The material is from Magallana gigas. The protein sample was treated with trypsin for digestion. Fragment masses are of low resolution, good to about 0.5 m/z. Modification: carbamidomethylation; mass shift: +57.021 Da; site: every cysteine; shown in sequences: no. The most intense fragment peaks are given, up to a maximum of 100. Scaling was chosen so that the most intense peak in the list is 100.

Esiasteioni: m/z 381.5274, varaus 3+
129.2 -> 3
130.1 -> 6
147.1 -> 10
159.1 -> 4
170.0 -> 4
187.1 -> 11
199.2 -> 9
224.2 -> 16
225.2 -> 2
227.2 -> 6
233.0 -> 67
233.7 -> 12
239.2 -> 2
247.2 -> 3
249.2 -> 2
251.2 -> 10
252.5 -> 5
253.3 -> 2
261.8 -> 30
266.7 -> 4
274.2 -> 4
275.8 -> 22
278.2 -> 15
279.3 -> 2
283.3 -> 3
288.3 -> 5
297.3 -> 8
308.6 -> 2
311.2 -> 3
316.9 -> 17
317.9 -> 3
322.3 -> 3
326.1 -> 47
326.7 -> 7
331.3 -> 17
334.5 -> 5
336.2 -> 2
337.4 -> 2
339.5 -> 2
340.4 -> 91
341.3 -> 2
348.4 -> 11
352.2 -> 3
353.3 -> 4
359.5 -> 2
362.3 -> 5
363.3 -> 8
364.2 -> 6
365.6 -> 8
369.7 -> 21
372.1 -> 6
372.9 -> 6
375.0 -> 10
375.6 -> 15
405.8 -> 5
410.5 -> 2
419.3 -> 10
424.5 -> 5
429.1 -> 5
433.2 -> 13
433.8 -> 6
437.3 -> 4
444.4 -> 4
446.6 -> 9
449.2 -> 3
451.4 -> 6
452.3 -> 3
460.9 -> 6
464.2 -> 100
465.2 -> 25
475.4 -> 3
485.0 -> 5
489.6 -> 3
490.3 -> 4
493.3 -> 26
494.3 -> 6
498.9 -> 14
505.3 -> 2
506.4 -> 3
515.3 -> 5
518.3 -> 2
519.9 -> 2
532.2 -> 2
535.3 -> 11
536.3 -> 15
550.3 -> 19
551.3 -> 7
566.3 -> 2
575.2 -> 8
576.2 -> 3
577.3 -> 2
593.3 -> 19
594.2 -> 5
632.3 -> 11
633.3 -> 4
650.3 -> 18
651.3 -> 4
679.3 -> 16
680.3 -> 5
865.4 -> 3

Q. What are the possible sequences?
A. IHELGEWMK
Probability correct: 0.99
Lower-ranked matches: none in contention

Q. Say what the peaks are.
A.
  130.1 y1-NH3
  147.1 y1
  159.1 Imm-W
  233.0 y3++ or b2-H2O
  251.2 b2
  275.8 b5++
  278.2 y2
  326.1 y5++
  331.3 b6-H2O++
  340.4 b6++
  352.2 a3
  375.6 p-H2O+++
  433.2 b7++
  446.6 y7++
  464.2 y3
  465.2 y3 M+1
  493.3 b4
  494.3 b4 M+1
  498.9 b8++
  515.3 y8++
  550.3 b5
  551.3 b5 M+1
  575.2 y4-H2O
  593.3 y4
  594.2 y4 M+1
  632.3 y5-H2O
  650.3 y5
  651.3 y5 M+1
  679.3 b6
  680.3 b6 M+1
  865.4 b7